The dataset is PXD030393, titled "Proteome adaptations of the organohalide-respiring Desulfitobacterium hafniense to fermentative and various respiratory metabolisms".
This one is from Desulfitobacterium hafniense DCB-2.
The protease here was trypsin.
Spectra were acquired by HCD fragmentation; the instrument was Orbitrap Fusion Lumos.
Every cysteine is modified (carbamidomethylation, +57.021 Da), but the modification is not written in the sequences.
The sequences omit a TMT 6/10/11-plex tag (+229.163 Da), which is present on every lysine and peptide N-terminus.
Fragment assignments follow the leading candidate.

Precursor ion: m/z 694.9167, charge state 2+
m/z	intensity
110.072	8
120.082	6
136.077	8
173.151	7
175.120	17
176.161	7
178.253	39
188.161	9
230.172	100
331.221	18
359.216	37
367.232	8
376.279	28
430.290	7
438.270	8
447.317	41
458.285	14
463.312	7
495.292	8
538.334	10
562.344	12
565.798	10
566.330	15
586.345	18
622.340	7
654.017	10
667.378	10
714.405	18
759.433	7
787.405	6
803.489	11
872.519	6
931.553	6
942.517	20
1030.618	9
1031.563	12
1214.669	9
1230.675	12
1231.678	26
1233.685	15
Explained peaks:
376.279,y1 +K
447.317,y2 +A
562.344,y3 +N(+0.98)
803.489,y5 +QL
931.553,y6 +Q
1030.618,y7 +V
359.216,b1 +E
458.285,b2 +V
586.345,b3 +Q
714.405,b4 +Q
942.517,b6 +LN(+0.98)
331.221,a1
430.290,a2
230.172,cleaved tag
Interpretation: EVQQLN(+0.98)AK
Match confidence: 0.99
Alternative assignments: -
Precursor mass error: +8.0 ppm | Matched intensity: 54% | Cleavages seen: 7 of 7 | Measured neutral mass: 1387.819 Da